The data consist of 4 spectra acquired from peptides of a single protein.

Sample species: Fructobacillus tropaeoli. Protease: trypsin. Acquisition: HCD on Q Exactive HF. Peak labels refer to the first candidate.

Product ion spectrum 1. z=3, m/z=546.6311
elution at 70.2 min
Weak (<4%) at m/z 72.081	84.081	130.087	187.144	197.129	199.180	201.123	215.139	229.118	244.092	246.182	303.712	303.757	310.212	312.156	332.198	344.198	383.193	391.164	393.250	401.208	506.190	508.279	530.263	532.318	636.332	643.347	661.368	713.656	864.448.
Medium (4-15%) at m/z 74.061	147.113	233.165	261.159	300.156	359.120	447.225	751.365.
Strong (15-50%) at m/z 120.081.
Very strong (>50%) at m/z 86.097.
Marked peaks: 72.081 -> imm(V); 74.061 -> y1^2; 84.081 -> imm(K-NH3); 86.097 -> imm(L/I); 120.081 -> imm(F); 130.087 -> y1-NH3; 147.113 -> y1; 187.144 -> internal IT-CO; 197.129 -> y3^2; 201.123 -> internal DI-CO; 215.139 -> internal IT; 229.118 -> internal DI; 233.165 -> a2; 244.092 -> internal DQ; 246.182 -> y2; 261.159 -> b2; 300.156 -> internal LAD; 332.198 -> b3; 359.120 -> internal DQD; 391.164 -> internal QDF; 393.250 -> y3; 447.225 -> b4; 506.190 -> internal DQDF; 508.279 -> y4; 636.332 -> y5; 643.347 -> b6-H2O; 751.365 -> y6; 864.448 -> y7
Rank 1: FLADITLLDQDFVK
Match confidence: 0.99

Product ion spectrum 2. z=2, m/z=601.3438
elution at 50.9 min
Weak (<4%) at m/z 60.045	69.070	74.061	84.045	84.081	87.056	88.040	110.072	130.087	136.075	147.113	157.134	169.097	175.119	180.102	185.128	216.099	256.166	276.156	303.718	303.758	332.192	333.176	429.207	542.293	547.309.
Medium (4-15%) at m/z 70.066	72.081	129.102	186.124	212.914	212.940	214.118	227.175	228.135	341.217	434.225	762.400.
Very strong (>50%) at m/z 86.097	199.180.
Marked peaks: 60.045 -> imm(S); 72.081 -> imm(V); 74.061 -> imm(T); 84.045 -> imm(E-H2O); 84.081 -> imm(K-NH3); 86.097 -> imm(L/I); 87.056 -> imm(N); 129.102 -> y1-H2O; 130.087 -> y1-NH3; 147.113 -> y1; 186.124 -> internal NV-CO; 199.180 -> a2; 214.118 -> internal NV; 216.099 -> internal SQ; 227.175 -> b2; 228.135 -> internal IN; 276.156 -> y2; 333.176 -> y3; 341.217 -> b3; 429.207 -> internal NVSQ; 434.225 -> y4; 547.309 -> y5; 762.400 -> y7
Rank 1: IINVSQITGEK
Match confidence: 0.99

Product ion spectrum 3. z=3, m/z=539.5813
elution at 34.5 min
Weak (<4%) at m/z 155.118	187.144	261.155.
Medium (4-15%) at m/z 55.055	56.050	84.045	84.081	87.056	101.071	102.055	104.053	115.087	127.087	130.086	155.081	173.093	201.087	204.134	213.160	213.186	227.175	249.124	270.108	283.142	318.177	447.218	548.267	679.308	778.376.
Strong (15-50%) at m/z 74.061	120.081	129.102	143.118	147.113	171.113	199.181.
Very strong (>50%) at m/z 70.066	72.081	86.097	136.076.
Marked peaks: 72.081 -> imm(V); 74.061 -> y1^2; 84.045 -> imm(E-H2O); 84.081 -> imm(K-NH3); 87.056 -> imm(N); 102.055 -> imm(E); 104.053 -> imm(M); 129.102 -> y1-H2O; 130.086 -> y1-NH3; 136.076 -> imm(Y); 143.118 -> a2; 147.113 -> y1; 171.113 -> b2; 173.093 -> internal AE-CO; 201.087 -> internal AE; 261.155 -> y2; 318.177 -> y3; 447.218 -> y4; 548.267 -> y5; 679.308 -> y6; 778.376 -> y7
Rank 1: VAAEGM(ox)TYVMTEGNK
Match confidence: 0.99

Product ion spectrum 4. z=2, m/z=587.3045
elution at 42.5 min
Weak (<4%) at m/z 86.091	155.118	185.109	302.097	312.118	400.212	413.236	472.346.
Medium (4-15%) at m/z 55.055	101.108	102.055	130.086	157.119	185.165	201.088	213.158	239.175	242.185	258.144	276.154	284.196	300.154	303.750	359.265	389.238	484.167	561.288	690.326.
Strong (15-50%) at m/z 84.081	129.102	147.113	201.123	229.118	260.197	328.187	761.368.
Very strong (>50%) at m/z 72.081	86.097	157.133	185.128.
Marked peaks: 72.081 -> imm(V); 84.081 -> imm(K-NH3); 86.097 -> imm(L/I); 101.108 -> imm(K); 102.055 -> imm(E); 129.102 -> y1-H2O; 130.086 -> y1-NH3; 147.113 -> y1; 157.133 -> a2; 185.128 -> b2; 185.165 -> internal LV-CO; 201.088 -> internal EA; 201.123 -> internal VE-CO; 213.158 -> internal LV; 229.118 -> internal VE; 258.144 -> y2-H2O; 276.154 -> y2; 284.196 -> b3; 300.154 -> internal VEA; 302.097 -> internal EGD; 389.238 -> y3; 413.236 -> b4; 561.288 -> y5; 690.326 -> y6; 761.368 -> y7
Rank 1: ALVEAEGDIEK
Match confidence: 0.99

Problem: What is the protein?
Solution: Elongation factor Ts (tsf, A0A3F3GZQ5).

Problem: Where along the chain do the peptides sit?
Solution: ALVEAEGDIEK (25-35), VAAEGMTYVMTEGNK (55-69), IINVSQITGEK (127-137), FLADITLLDQDFVK (235-248).

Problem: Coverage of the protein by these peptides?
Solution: Coverage = 51/294 residues = 17%.